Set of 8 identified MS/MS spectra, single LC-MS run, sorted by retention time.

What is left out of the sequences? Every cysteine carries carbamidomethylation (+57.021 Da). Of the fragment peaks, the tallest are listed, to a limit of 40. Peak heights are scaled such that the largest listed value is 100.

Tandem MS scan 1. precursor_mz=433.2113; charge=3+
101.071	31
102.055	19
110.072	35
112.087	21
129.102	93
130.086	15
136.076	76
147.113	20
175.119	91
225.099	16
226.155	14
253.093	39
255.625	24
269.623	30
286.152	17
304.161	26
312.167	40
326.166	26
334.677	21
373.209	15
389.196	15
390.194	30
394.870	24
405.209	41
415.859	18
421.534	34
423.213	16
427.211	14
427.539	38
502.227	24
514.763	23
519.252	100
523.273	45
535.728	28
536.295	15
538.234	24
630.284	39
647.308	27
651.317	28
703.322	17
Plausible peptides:
* DHRELQNTER 0.99
Explained intensity: 66%
Explained peaks:
175.119,y1
304.161,y2
405.209,y3
519.252,y4
647.308,y5
523.273,y8++
394.870,y9+++
253.093,b2
538.234,b4
269.623,b4++
651.317,b5
326.166,b5++
390.194,b6++
286.152,y2-H2O
502.227,y4-NH3
630.284,y5-NH3
514.763,y8-NH3++
225.099,a2
427.211,precursor-H2O+++
427.539,precursor-NH3+++
423.213,internal HRE
536.295,internal HREL
101.071,Q immonium
102.055,E immonium
110.072,H immonium
112.087,R-NH3 immonium

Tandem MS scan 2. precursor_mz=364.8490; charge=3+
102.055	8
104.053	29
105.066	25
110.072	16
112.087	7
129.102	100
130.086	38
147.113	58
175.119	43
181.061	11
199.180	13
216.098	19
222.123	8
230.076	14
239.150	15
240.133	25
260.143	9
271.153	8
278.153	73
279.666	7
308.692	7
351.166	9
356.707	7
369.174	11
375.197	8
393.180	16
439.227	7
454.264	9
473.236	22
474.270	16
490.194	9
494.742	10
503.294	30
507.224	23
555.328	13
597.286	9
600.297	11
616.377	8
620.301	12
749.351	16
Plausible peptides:
* SQKEINDMK 0.99
Explained intensity: 60%
Explained peaks:
147.113,y1
278.153,y2
393.180,y3
507.224,y4
620.301,y5
749.351,y6
439.227,y7++
216.098,b2
473.236,b4
129.102,y1-H2O
130.086,y1-NH3
260.143,y2-H2O
490.194,y4-NH3
494.742,y8-NH3++
230.076,internal ND
102.055,E immonium
104.053,M immonium

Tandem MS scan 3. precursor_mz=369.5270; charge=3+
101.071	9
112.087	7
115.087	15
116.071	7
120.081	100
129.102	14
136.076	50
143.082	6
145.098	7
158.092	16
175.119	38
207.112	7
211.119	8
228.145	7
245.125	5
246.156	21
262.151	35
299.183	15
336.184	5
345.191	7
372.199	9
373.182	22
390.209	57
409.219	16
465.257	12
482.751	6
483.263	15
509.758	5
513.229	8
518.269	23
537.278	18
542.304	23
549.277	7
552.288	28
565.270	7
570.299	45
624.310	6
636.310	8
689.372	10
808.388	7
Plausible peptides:
* AARPSSFQSR 0.99
Explained intensity: 75%
Explained peaks:
175.119,y1
262.151,y2
390.209,y3
537.278,y4
624.310,y5
808.388,y7
482.751,y8++
518.269,y9++
143.082,b2
299.183,b3
483.263,b5
570.299,b6
158.092,y1-NH3
245.125,y2-NH3
372.199,y3-H2O
373.182,y3-NH3
509.758,y9-NH3++
465.257,b5-H2O
552.288,b6-H2O
115.087,a2
542.304,a6
228.145,internal AR
101.071,Q immonium
112.087,R-NH3 immonium
120.081,F immonium

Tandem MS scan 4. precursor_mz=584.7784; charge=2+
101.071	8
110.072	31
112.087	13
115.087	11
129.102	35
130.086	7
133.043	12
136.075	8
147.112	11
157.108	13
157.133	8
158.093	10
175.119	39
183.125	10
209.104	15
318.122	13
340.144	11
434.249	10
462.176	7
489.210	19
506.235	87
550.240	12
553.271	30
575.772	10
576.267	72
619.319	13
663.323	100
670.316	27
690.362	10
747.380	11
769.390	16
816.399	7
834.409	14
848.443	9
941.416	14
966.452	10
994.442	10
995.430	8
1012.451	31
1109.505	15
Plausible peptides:
* RAYDLAGSCR 0.99
Explained intensity: 68%
Explained peaks:
175.119,y1
550.240,y5
663.323,y6
941.416,y8
1012.451,y9
506.235,b4
619.319,b5
690.362,b6
747.380,b7
834.409,b8
994.442,b9
157.108,y1-H2O
158.093,y1-NH3
318.122,y2-NH3
462.176,y4-NH3
995.430,y9-NH3
489.210,b4-NH3
816.399,b8-H2O
966.452,a9
575.772,precursor-H2O++
576.267,precursor-NH3++
112.087,R-NH3 immonium
133.043,C(cam) immonium
136.075,Y immonium

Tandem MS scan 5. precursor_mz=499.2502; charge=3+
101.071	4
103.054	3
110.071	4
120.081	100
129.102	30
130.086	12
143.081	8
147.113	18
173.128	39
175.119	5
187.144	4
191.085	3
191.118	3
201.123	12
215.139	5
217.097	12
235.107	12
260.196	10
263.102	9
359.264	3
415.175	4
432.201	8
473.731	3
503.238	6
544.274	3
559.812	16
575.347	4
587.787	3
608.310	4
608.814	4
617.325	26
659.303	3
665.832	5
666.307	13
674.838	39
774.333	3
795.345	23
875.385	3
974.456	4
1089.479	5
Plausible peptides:
* FDDSGRKDSEVLK 0.99
Explained intensity: 60%
Explained peaks:
147.113,y1
260.196,y2
359.264,y3
559.812,y10++
617.325,y11++
674.838,y12++
263.102,b2
129.102,y1-H2O
130.086,y1-NH3
608.814,y11-NH3++
665.832,y12-H2O++
235.107,a2
120.081,F immonium

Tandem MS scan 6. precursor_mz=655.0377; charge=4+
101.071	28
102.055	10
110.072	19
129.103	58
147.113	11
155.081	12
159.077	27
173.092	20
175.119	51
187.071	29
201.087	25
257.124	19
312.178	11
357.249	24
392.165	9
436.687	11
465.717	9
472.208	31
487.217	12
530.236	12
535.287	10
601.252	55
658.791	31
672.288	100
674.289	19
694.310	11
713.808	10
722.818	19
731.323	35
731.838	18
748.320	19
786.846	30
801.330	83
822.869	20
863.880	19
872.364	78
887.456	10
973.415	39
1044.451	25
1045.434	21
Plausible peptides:
* DAGSRDEKAEAGEAGQATAEAECHR as its M+1 isotope 0.90
Explained intensity: 76%
Explained peaks:
175.119,y1
312.178,y2
472.208,y3
601.252,y4
201.087,y4+++
672.288,y5
801.330,y6
872.364,y7
436.687,y7++
973.415,y8
1044.451,y9
187.071,b2
465.717,b9++
530.236,b10++
658.791,b13++
694.310,b14++
722.818,b15++
786.846,b16++
392.165,y6-H2O++
713.808,b15-H2O++
863.880,b18-H2O++
159.077,a2
155.081,internal AT-H2O
173.092,internal AT
257.124,internal AGQ
101.071,Q immonium
102.055,E immonium
110.072,H immonium

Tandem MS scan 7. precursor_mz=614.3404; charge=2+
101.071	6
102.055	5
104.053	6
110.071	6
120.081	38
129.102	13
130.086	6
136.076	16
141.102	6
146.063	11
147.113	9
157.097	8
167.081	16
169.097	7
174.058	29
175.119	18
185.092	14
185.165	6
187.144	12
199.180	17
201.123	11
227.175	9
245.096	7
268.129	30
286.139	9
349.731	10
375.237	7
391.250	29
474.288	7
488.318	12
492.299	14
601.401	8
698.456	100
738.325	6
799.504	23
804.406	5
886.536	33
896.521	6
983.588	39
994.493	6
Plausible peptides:
* (ac)-MAPSTPLLTVR 0.99
Explained intensity: 76%
Explained peaks:
175.119,y1
375.237,y3
488.318,y4
601.401,y5
698.456,y6
349.731,y6++
799.504,y7
886.536,y8
983.588,y9
492.299,y9++
174.058,b1
245.096,b2
391.250,y7-H2O++
146.063,a1
141.102,internal AP-CO
157.097,internal PS-CO
167.081,internal PS-H2O
169.097,internal AP
185.092,internal PS
199.180,internal LL-CO
201.123,internal TV
227.175,internal LL
268.129,internal PST-H2O
286.139,internal PST
104.053,M immonium

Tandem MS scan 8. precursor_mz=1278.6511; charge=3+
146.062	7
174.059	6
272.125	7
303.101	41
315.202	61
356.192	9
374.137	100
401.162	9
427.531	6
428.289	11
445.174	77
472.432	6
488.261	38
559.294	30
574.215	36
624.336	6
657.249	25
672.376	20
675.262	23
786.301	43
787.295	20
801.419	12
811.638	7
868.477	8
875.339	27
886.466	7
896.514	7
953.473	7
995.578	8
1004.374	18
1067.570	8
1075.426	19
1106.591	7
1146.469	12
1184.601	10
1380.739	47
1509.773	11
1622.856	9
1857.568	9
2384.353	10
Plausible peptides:
* (ac)-MEAAETEAEAAALEVLAEVAGILEPVGLQEEAELPAK 0.90
Explained intensity: 74%
Explained peaks:
315.202,y3
428.289,y4
886.466,y8
1184.601,y11
1380.739,y13
1509.773,y14
1622.856,y15
868.477,y16++
174.059,b1
303.101,b2
374.137,b3
445.174,b4
574.215,b5
675.262,b6
875.339,b8
1004.374,b9
1075.426,b10
1146.469,b11
657.249,b6-H2O
786.301,b7-H2O
146.062,a1
272.125,internal EAA
624.336,internal PVGLQE

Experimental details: Species sampled: Homo sapiens. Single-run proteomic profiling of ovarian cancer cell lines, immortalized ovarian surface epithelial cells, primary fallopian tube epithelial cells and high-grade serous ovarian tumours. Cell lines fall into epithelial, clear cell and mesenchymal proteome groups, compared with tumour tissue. Conditions of this sample: material: cell line; strain: PEO1. Proteins were proteolysed with trypsin. Spectra were acquired by HCD fragmentation.